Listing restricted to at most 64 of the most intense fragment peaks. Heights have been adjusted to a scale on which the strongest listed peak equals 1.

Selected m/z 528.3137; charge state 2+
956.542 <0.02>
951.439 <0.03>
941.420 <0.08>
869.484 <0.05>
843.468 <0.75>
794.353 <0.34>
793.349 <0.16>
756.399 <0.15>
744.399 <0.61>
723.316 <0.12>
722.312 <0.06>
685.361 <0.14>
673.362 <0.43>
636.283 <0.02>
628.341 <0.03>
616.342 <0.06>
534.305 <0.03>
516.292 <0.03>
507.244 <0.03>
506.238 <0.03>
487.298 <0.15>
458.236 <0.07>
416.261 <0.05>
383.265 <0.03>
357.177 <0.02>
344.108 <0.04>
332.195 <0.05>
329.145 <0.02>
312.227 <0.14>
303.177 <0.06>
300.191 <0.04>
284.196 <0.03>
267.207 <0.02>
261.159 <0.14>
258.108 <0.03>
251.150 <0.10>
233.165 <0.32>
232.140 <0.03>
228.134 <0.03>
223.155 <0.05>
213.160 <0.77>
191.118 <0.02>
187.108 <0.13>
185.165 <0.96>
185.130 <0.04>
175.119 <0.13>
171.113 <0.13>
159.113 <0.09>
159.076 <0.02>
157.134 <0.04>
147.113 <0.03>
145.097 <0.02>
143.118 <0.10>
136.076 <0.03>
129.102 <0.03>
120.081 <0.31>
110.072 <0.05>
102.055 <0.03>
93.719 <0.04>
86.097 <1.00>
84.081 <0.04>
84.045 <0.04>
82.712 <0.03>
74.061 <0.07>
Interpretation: VIVAGEAIAGR (confident)
Molecular formula: C46H82N14O14
Monoisotopic mass: 1054.6135 Da
Precursor mass error: -0.6 ppm
Matched intensity: 65%
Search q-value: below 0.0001
Protein match: Glutathione import ATP-binding protein GsiA (Pden_1252, A1B1G3)
Measured neutral mass: 1054.613 Da
Order taken from the database: V1-I2
Ions assigned:
  84.045 immonium E-H2O
  86.097 immonium L/I
  102.055 immonium E
  143.118 int VA-CO
  157.134 int AI-CO
  171.113 int VA
  175.119 y1
  185.130 int AI
  185.165 a2
  213.160 b2
  228.134 int VAG
  232.140 y2
  258.108 int AGE
  284.196 int IVA
  303.177 y3
  312.227 b3
  329.145 int AGEA
  357.177 int VAGE
  383.265 b4
  416.261 y4
  487.298 y5
  616.342 y6
  673.362 y7
  744.399 y8
  843.468 y9
Likely also present: LFASEMAER, charge 2, m/z 527.25; its peaks: b2 261.159, b3 332.195, y4 506.238, y6 722.312, y7 793.349

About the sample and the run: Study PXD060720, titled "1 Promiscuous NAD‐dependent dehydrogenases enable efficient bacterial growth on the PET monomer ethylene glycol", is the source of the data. The sample analysed here came from Paracoccus denitrificans SD1. The protease used was trypsin. Run on Orbitrap Exploris 480, fragmented with HCD.